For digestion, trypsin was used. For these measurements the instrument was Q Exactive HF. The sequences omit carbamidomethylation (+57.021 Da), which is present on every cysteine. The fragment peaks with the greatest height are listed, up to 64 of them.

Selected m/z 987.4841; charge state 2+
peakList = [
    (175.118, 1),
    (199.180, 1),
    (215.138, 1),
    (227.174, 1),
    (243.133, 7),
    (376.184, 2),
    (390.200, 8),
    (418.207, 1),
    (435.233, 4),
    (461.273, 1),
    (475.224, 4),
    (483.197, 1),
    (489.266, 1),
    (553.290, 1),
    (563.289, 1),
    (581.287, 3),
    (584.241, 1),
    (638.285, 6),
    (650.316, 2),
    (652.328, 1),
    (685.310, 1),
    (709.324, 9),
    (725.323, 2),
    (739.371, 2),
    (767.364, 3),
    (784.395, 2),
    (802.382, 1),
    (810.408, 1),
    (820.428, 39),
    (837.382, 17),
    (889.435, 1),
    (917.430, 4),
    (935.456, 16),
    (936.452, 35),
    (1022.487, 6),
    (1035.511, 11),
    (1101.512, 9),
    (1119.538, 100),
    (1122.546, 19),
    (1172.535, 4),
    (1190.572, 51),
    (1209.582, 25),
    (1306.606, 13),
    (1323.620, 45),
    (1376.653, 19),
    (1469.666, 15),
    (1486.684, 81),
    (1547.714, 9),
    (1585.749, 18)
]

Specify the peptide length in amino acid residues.
The peptide has 18 residues.

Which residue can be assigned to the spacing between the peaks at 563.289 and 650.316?
With a residue mass of 87.032, serine (S) matches the gap of 87.027.

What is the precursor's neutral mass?
1972.954 Da, from (m/z − 1.00728) × 2.

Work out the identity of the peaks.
{"y1": 175.118, "a2": 199.180, "internal-LE-CO": 215.138, "b2": 227.174, "internal-LE": 243.133, "y3-NH3": 418.207, "y3": 435.233, "y4": 563.289, "b6-NH3": 581.287, "y5": 650.316, "b7-NH3": 767.364, "b7": 784.395, "y7": 820.428, "y8": 935.456, "y9": 1022.487, "y10": 1119.538, "y11": 1190.572, "y12": 1376.653, "y14": 1547.714}

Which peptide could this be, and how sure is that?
{"LLEAGNWAPSN[Deamidated]GLSQPYR": "99%"}

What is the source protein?
Nitroreductase domain-containing protein (PPAR00522_LOCUS6584, A0A7S0UZA5, Polytomella parva), residues 117 to 134.

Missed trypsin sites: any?
Count: 0.